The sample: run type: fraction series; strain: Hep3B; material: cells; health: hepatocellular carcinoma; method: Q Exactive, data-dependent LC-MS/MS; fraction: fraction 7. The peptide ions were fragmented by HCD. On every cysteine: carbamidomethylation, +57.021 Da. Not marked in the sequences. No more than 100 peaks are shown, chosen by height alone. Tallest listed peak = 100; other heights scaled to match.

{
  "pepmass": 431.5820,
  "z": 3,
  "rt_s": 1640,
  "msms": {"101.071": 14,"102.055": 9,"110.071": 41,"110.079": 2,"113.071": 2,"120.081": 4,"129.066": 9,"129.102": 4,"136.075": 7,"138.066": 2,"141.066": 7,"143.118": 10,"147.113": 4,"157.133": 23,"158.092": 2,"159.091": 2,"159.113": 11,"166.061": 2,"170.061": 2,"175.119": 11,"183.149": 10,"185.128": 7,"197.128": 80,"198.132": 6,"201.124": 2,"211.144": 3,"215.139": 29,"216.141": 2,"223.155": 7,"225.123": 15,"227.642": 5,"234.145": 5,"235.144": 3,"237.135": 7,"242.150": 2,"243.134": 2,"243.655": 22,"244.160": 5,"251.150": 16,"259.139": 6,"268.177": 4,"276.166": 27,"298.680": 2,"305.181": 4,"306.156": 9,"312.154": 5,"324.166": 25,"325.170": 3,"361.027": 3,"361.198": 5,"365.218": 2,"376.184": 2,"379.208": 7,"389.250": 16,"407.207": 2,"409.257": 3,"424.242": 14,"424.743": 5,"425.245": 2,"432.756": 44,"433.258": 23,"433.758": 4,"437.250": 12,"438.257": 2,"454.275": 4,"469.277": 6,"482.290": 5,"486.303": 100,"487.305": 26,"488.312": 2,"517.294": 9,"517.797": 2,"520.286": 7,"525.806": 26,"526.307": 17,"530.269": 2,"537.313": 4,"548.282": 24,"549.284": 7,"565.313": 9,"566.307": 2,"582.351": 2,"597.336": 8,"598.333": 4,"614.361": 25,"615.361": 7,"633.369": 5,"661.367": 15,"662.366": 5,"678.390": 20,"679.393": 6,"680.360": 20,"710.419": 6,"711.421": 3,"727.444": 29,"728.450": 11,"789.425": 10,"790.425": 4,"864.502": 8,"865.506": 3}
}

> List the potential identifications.
- ELSVHLQPITR	99%

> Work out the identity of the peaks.
175.119 y1+; 276.166 y2+; 389.250 y3+; 486.303 y4+; 243.655 y4++; 614.361 y5+; 727.444 y6+; 864.502 y7+; 482.290 y8++; 525.806 y9++; 582.351 y10++; 243.134 b2+; 158.092 y1-NH3+; 259.139 y2-NH3+; 469.277 y4-NH3+; 235.144 y4-NH3++; 597.336 y5-NH3+; 298.680 y5-H2O++; 710.419 y6-NH3+; 424.242 y7-NH3++; 517.294 y9-NH3++; 225.123 b2-H2O+; 312.154 b3-H2O+; 548.282 b5-H2O+; 661.367 b6-H2O+; 789.425 b7-H2O+; 102.055 a1+; 215.139 a2+; 183.149 PI-CO internal; 201.124 LS internal; 211.144 PI internal; 223.155 HL-CO internal; 237.135 VH internal; 242.150 LQ internal; 251.150 HL internal; 306.156 SVH-H2O internal; 324.166 SVH internal; 379.208 HLQ internal; 437.250 LSVH internal; 101.071 immonium Q; 110.071 immonium H; 216.141 a2+ M+1; 325.170 SVH internal M+1; 424.743 y7-NH3++ M+1; 425.245 y7-NH3++ M+2; 438.257 LSVH internal M+1; 487.305 y4+ M+1; 488.312 y4+ M+2; 517.797 y9-NH3++ M+1; 526.307 y9++ M+1; 549.284 b5-H2O+ M+1; 615.361 y5+ M+1; 662.366 b6-H2O+ M+1; 711.421 y6-NH3+ M+1; 728.450 y6+ M+1; 790.425 b7-H2O+ M+1; 865.506 y7+ M+1

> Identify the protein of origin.
U5 small nuclear ribonucleoprotein 200 kDa helicase (SNRNP200, O75643), residues 1185 to 1195.